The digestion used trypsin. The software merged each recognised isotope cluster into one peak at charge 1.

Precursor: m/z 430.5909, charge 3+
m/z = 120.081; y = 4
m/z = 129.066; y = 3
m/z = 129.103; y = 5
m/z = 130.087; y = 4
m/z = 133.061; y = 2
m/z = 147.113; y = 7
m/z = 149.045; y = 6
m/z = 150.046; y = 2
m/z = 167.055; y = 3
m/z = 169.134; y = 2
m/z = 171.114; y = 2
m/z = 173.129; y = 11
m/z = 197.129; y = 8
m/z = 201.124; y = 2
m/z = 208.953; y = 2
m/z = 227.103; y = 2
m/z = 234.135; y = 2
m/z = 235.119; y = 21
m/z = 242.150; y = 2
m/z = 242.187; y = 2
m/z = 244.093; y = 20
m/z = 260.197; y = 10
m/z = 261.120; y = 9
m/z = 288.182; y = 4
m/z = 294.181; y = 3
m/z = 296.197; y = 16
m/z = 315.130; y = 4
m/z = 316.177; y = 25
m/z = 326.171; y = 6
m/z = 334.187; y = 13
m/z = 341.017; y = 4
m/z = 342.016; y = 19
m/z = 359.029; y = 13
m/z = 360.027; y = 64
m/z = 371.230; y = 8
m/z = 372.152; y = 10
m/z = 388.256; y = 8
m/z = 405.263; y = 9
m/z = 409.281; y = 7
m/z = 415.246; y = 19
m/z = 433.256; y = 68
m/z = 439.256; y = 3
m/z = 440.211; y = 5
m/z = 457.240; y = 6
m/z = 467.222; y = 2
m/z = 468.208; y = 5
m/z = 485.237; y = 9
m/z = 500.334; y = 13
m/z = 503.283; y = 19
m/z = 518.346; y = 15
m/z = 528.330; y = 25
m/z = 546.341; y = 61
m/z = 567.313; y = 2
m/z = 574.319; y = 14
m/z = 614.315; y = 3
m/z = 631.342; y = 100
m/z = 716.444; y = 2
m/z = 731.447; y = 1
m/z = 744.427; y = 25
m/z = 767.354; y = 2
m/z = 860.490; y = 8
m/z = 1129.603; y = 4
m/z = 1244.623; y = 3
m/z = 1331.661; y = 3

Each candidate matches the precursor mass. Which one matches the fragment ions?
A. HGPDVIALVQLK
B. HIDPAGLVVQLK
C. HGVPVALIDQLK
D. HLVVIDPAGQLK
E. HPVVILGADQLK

Which one? E, HPVVILGADQLK. The b and y ions that match come to 3 for A, 3 for B, 4 for C, 3 for D and 14 for E.

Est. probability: 0.99
Ion assignments: 147.11 y_1, 260.20 y_2, 388.26 y_3, 503.28 y_4, 574.32 y_5, 631.34 y_6, 316.18 y_6 2+, 744.43 y_7, 528.33 y_10 2+, 235.12 b_2, 334.19 b_3, 433.26 b_4, 546.34 b_5, 716.44 b_7, 129.10 y_1-H2O, 130.09 y_1-NH3, 242.19 y_2-H2O, 371.23 y_3-NH3, 614.32 y_6-NH3, 415.25 b_4-H2O, 405.26 a_4, 518.35 a_5, 129.07 internal GA, 169.13 internal PV-CO, 171.11 internal LG, 197.13 internal PV, 242.15 internal QL, 244.09 internal DQ, 296.20 internal PVV, 315.13 internal ADQ, 372.15 internal GADQ, 409.28 internal PVVI